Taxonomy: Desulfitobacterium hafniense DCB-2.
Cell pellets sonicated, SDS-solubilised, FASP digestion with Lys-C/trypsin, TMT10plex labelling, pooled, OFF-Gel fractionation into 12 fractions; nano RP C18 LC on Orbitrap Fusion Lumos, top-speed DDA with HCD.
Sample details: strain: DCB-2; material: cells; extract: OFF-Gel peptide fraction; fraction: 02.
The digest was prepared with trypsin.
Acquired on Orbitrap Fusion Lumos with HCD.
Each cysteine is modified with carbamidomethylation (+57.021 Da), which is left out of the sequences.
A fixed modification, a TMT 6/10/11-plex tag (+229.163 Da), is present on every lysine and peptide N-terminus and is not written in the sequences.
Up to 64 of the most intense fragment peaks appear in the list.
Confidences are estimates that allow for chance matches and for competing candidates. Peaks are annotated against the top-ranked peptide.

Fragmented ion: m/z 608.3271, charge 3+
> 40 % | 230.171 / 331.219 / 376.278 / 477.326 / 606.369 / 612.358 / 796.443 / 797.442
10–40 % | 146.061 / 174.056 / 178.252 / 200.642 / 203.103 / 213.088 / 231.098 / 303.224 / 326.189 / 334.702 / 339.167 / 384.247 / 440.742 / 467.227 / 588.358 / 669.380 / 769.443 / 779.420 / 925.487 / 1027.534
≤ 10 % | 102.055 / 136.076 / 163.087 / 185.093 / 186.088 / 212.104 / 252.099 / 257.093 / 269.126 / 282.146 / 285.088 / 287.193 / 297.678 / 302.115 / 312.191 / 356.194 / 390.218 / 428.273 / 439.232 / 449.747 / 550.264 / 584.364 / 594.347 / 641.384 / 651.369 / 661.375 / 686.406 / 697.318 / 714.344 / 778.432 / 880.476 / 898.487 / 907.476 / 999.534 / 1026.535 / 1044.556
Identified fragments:
376.278: y1 +K
477.326: y2 +T
606.369: y3 +E
796.443: y4 +W[Trp->Kynurenin]
925.487: y5 +E
1026.535: y6 +T
331.219: b1 +T
428.273: b2 +P
612.358: b4 +PS
669.380: b5 +G
797.442: b6 +Q
898.487: b7 +T
1027.534: b8 +E
588.358: y3-H2O
778.432: y4-H2O
907.476: y5-H2O
594.347: b4-H2O
651.369: b5-H2O
880.476: b7-H2O
303.224: a1
584.364: a4
641.384: a5
769.443: a6
999.534: a8
185.093: internal PS
186.088: internal GQ
203.103: internal TE-CO
213.088: internal TE-H2O
231.098: internal TE
282.146: internal PPS
339.167: internal PPSG
467.227: internal PPSGQ
102.055: immonium E
230.171: intact tag
Ranking:
- TPPSGQTEW[Trp->Kynurenin]ETK | 90%
Calculated monoisotopic mass: 1821.9514 Da
Precursor mass error: +4.4 ppm
Bonds covered: 10 of 11
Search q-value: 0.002
From protein: Protein GrpE (grpE, B8FUN5)
Protein's organism: Desulfitobacterium hafniense
Stretches of unproven order: P3-S4